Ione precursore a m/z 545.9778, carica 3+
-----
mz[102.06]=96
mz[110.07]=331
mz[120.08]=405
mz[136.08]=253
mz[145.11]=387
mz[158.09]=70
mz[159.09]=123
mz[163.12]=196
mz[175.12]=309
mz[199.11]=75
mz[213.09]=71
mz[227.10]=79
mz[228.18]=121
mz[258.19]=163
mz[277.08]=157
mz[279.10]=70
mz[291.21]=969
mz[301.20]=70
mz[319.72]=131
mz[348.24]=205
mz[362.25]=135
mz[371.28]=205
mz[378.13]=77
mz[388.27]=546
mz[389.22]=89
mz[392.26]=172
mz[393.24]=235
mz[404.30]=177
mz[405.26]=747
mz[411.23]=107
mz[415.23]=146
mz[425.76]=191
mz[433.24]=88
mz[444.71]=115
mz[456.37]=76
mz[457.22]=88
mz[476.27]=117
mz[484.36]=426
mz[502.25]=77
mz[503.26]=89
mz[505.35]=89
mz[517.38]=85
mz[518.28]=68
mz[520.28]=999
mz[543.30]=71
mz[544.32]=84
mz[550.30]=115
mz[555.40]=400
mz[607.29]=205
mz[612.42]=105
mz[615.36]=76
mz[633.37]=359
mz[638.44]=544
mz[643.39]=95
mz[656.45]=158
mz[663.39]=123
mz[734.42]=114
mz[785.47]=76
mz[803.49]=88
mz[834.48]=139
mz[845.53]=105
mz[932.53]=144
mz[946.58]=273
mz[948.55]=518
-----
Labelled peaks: 520.28 [y4], 291.21 [y1], 405.26 [y3], 638.44 [b5-H2O], 484.36 [b3], 555.40 [b4], 145.11 [tag ion], 633.37 [y5], 371.28 [b2], 348.24 [y2], 258.19 [b1], 656.45 [b5], 277.08 [M(ox)E internal], 932.53 [b7], 102.06 [E immonium], 503.26 [y4-NH3], 803.49 [b6], 378.13 [TM(ox)E internal], 456.37 [a3], 785.47 [b6-H2O]
Leading candidate: (itraq4)-LLLATM(ox)EALN(deam)GGK(itraq4)
Match probability: 0.99
Other contenders: none found
Modifications: an iTRAQ 4-plex tag on the N-terminus, oxidation on M6, deamidation on N10 and an iTRAQ 4-plex tag on K13
Formula: C66[13C]6H126N16[15N]2O22S
Error: -2.5 ppm
From protein: Aldehyde dehydrogenase 1A1 (Aldh1a1, P24549)
Neutral mass: 1634.912 Da
Order not shown by the fragments: none

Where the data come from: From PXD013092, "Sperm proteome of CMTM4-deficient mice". Biological source: Mus musculus. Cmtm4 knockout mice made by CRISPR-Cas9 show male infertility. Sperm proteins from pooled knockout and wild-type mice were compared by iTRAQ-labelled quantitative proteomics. Conditions of this sample: material: sperm; itraq mix: Cmtm4 knockout and wild type. The proteins were cleaved with trypsin. Spectra from Q Exactive.